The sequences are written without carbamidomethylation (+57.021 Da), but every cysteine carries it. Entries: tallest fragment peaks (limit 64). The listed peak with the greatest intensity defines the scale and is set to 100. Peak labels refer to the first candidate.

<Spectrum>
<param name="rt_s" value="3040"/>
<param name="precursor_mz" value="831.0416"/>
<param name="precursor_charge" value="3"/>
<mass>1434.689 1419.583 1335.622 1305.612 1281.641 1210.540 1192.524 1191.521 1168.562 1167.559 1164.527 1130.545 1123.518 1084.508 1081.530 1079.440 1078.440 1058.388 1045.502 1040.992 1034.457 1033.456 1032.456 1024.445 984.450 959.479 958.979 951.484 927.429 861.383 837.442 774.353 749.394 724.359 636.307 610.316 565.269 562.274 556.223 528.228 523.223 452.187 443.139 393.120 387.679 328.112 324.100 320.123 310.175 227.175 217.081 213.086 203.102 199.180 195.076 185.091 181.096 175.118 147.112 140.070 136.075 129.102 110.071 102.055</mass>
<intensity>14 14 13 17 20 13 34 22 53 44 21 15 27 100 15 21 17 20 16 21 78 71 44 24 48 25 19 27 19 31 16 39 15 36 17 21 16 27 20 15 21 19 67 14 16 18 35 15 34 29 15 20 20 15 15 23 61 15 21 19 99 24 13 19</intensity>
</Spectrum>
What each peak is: y_1 = 175.118; y_4 = 562.274; y_6 = 774.353; y_6²⁺ = 387.679; y_7 = 861.383; y_8 = 1024.445; y_9 = 1123.518; y_15²⁺ = 927.429; y_16²⁺ = 984.450; y_17²⁺ = 1040.992; y_18²⁺ = 1084.508; y_19²⁺ = 1164.527; b_2 = 324.100; b_3-H2O = 393.120; imm. Y = 136.075
Rank 1: YCSINSQRPFDVYSPDNCLR
Probability: 99%
Molecular formula: C106H159N31O35S2
Intensity explained: 30%
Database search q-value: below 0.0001
Protein: Uncharacterized protein LOC116295581 (LOC116295581, A0A6P8I320)
Observed mass: 2490.103 Da
Residues the ladder does not order: S6-D11, P15-D16, N17-L19

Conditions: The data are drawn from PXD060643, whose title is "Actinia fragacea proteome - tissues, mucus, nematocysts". The sample under study is from Actinia fragacea. Experimental condition: material: nematocysts; extract: SDT buffer protein extract, trypsin digest. Digestion of the proteins employed trypsin. Measurements were performed with Q Exactive HF as the instrument.